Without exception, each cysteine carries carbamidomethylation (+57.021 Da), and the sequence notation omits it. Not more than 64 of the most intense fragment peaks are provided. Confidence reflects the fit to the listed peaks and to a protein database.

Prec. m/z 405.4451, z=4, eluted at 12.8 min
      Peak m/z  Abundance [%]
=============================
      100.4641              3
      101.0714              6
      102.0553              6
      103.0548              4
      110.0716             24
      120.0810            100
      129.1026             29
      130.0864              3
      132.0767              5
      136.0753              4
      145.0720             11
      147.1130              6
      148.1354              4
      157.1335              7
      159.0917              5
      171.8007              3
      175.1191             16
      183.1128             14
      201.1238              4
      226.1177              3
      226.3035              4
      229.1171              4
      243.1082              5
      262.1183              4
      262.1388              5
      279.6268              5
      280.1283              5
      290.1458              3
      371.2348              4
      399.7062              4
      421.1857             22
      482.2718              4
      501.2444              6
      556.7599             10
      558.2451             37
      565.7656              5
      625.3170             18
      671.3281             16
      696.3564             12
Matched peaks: 101.0714 [Imm-Q], 102.0553 [Imm-E], 110.0716 [Imm-H], 120.0810 [Imm-F], 175.1191 [y1], 201.1238 [internal-VE-CO], 229.1171 [internal-VE], 243.1082 [internal-NQ], 262.1183 [b2], 279.6268 [y4 2+], 290.1458 [y2], 421.1857 [y3], 501.2444 [y8 2+], 556.7599 [y9-H2O 2+], 558.2451 [y4], 565.7656 [y9 2+], 671.3281 [y5]
Ranked matches:
- FNQVESDKLHMDR 99%
PTMs: none
Chemical formula: C68H107N21O23S
Calculated mass: 1617.7569 Da
Precursor mass error: -3.5 ppm
Bond coverage: 8 of 12
Protein: Polypeptide N-acetylgalactosaminyltransferase 2 (Galnt2, Q6PB93)
Location: 103-115
Stretches of unproven order: F1-N2, Q3-V4, S6-K8

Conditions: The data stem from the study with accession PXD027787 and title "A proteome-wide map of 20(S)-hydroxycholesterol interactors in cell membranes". Sample species: Mus musculus. Sample conditions: strain: NIH3T3; material: cell lysate; extract: biotinylated 20(S)-hydroxycholesterol probe pulldown. Cleavage enzyme: trypsin. Peptide fragmentation: HCD.